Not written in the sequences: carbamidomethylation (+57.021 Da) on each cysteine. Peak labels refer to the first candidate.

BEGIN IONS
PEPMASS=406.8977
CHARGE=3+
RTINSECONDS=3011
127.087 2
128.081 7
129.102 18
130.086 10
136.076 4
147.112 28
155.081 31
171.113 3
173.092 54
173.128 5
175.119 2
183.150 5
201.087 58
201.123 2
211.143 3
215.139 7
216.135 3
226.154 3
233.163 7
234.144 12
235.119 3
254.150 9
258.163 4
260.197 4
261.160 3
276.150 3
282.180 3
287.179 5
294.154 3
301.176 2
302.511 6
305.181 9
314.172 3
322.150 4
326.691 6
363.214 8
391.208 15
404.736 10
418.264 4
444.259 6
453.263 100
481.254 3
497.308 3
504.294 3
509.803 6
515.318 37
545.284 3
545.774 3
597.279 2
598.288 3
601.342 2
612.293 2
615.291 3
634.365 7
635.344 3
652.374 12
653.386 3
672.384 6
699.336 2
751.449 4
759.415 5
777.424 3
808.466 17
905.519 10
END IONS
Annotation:
147.112  y1+
234.144  y2+
305.181  y3+
418.264  y4+
515.318  y5+
258.163  y5++
652.374  y6+
326.691  y6++
751.449  y7+
808.466  y8+
404.736  y8++
905.519  y9+
453.263  y9++
302.511  y9+++
509.803  y10++
201.087  b2+
314.172  b3+
129.102  y1-H2O+
130.086  y1-NH3+
216.135  y2-H2O+
201.123  y4-NH3++
497.308  y5-H2O+
634.365  y6-H2O+
635.344  y6-NH3+
444.259  y9-H2O++
173.092  a2+
127.087  PG-CO internal
155.081  PG internal
183.150  LP-CO internal
211.143  LP internal
235.119  HP internal
254.150  PGV internal
282.180  PLA internal
294.154  GVH internal
391.208  PGVH internal
601.342  PGVHPL internal
Top candidate: AELPGVHPLASK, probability 99%
Modifications: none
Calculated mass: 1217.6768 Da
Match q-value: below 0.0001
Protein: Uridine 5'-monophosphate synthase (Umps, G3GSP0)
Taxon: Cricetulus griseus
Measured neutral mass: 1217.671 Da

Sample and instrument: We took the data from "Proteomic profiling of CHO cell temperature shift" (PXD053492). Sample origin: Cricetulus griseus. The sample: strain: CHO-K1 (monoclonal antibody producing); material: cells; medium: SFM-II; treatment: temperature shift to 31 °C. Protease for the digest: trypsin. These are HCD spectra acquired on Orbitrap Eclipse.